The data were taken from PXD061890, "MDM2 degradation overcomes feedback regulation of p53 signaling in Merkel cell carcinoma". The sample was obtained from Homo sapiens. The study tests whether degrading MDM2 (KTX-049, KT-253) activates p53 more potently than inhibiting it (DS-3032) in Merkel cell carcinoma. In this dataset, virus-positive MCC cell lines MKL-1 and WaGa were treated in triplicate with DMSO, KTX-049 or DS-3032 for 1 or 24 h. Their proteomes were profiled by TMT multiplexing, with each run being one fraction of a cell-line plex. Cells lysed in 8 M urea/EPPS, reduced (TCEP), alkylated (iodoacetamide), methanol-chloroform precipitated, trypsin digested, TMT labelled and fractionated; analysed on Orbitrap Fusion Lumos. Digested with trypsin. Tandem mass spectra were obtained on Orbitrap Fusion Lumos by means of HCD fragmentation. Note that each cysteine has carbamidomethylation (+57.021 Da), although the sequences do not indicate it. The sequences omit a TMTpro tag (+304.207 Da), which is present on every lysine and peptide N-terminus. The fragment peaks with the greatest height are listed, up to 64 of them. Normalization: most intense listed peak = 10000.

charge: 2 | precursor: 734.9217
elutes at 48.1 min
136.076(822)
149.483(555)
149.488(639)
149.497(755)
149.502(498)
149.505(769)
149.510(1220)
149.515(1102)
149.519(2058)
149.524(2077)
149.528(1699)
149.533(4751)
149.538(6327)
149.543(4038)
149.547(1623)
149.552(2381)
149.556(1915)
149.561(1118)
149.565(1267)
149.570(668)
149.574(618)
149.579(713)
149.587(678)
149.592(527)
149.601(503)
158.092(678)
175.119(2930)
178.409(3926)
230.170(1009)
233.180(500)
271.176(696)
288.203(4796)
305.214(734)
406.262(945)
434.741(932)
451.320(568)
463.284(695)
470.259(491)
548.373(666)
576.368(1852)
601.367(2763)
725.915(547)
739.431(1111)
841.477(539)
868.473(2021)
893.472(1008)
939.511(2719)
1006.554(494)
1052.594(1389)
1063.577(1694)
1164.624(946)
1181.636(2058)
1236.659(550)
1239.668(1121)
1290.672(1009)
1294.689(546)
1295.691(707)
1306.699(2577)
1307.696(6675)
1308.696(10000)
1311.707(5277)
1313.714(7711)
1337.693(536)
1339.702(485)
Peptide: TGIYEALELR
Confidence: very high
Modified residues: only the fixed ones; Formula: C60[13C]7H110N14[15N]2O20; Share of listed intensity explained: 27%; Cleavages seen: 9 of 9; Specificity: one end was not made by the enzyme; Order not shown by the fragments: none
Explained peaks:
136.076(822) (Imm-Y)
149.483(555) (?)
149.488(639) (?)
149.497(755) (?)
149.502(498) (?)
149.505(769) (?)
149.510(1220) (?)
149.515(1102) (?)
149.519(2058) (?)
149.524(2077) (?)
149.528(1699) (?)
149.533(4751) (?)
149.538(6327) (?)
149.543(4038) (?)
149.547(1623) (?)
149.552(2381) (?)
149.556(1915) (?)
149.561(1118) (?)
149.565(1267) (?)
149.570(668) (?)
149.574(618) (?)
149.579(713) (?)
149.587(678) (?)
149.592(527) (?)
149.601(503) (?)
158.092(678) (y1-NH3)
175.119(2930) (y1)
178.409(3926) (?)
230.170(1009) (?)
233.180(500) (?)
271.176(696) (y2-NH3)
288.203(4796) (y2)
305.214(734) (tag ion)
406.262(945) (b1)
434.741(932) (?)
451.320(568) (?)
463.284(695) (b2)
470.259(491) (?)
548.373(666) (a3)
576.368(1852) (b3)
601.367(2763) (y5)
725.915(547) (precursor-H2O^2)
739.431(1111) (b4)
841.477(539) (?)
868.473(2021) (b5)
893.472(1008) (y7)
939.511(2719) (b6)
1006.554(494) (y8)
1052.594(1389) (b7)
1063.577(1694) (y9)
1164.624(946) (?)
1181.636(2058) (b8)
1236.659(550) (?)
1239.668(1121) (?)
1290.672(1009) (?)
1294.689(546) (?)
1295.691(707) (?)
1306.699(2577) (?)
1307.696(6675) (?)
1308.696(10000) (?)
1311.707(5277) (?)
1313.714(7711) (?)
1337.693(536) (?)
1339.702(485) (?)